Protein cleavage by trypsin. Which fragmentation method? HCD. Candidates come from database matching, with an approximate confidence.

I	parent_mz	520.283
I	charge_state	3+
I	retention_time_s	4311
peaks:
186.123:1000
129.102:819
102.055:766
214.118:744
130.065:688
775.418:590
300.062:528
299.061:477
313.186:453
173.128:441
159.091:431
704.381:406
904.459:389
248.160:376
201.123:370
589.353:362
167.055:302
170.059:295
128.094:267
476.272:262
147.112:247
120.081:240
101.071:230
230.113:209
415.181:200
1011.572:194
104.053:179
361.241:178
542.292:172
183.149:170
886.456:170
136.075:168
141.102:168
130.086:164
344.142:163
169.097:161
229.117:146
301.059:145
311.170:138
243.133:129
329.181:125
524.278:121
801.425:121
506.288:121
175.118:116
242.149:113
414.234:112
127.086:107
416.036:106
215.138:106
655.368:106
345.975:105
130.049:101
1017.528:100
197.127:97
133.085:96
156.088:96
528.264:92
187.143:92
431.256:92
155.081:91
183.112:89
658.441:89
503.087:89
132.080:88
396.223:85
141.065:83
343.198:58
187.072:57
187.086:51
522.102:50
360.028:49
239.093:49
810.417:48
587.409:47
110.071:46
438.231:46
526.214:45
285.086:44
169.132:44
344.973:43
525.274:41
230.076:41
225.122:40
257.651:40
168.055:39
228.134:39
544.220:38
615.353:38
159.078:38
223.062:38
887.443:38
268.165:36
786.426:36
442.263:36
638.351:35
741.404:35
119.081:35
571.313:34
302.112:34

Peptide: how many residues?
A total of 14 residues.

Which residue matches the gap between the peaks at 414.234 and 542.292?
The residue matching the gap of 128.058 is glutamine (Q), residue mass 128.059.

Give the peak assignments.
101.071 (Q immonium) | 102.055 (E immonium) | 129.102 (y1-H2O) | 130.086 (y1-NH3) | 147.112 (y1) | 186.123 (a2) | 214.118 (b2) | 248.160 (y2) | 311.170 (internal VTQ-H2O) | 313.186 (b3) | 329.181 (internal VTQ) | 343.198 (internal TQL) | 344.142 (internal DLD) | 361.241 (y3) | 396.223 (b4-H2O) | 414.234 (b4) | 415.181 (internal ADLD) | 442.263 (internal VTQL) | 476.272 (y4) | 524.278 (b5-H2O) | 542.292 (b5) | 589.353 (y5) | 638.351 (b6-NH3) | 704.381 (y6) | 775.418 (y7) | 886.456 (y8-H2O) | 904.459 (y8)

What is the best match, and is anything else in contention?
NVVTQLEADLDITK [99%]

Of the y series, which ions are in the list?
y1, y2, y3, y4, y5, y6, y7 and y8.

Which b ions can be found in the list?
b2, b3, b4 and b5.